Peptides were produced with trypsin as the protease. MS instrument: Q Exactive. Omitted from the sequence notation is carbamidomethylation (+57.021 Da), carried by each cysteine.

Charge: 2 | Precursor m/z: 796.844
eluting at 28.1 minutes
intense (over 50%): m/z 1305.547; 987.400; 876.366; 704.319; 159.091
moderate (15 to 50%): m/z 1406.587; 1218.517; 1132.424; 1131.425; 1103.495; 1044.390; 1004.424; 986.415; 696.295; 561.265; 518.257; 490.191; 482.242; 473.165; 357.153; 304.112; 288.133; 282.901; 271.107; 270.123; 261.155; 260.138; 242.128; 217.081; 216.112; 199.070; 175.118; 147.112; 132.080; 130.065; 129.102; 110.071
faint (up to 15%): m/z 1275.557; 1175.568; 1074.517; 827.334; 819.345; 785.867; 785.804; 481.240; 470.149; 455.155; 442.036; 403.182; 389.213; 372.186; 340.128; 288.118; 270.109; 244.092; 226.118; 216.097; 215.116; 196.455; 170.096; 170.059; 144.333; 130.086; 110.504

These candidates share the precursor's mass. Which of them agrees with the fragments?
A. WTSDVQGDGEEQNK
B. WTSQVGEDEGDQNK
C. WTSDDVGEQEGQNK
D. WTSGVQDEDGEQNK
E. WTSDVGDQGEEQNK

The answer is A.

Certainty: 0.99
Interpreted peaks:
147.112  y1
261.155  y2
389.213  y3
518.257  y4
704.319  y6
819.345  y7
876.366  y8
1004.424  y9
1103.495  y10
1218.517  y11
1305.547  y12
1406.587  y13
288.133  b2
490.191  b4
129.102  y1-H2O
130.086  y1-NH3
372.186  y3-NH3
986.415  y9-H2O
987.400  y9-NH3
270.123  b2-H2O
357.153  b3-H2O
260.138  a2
304.112  int(TSD)
403.182  int(TSDV)
159.091  immonium W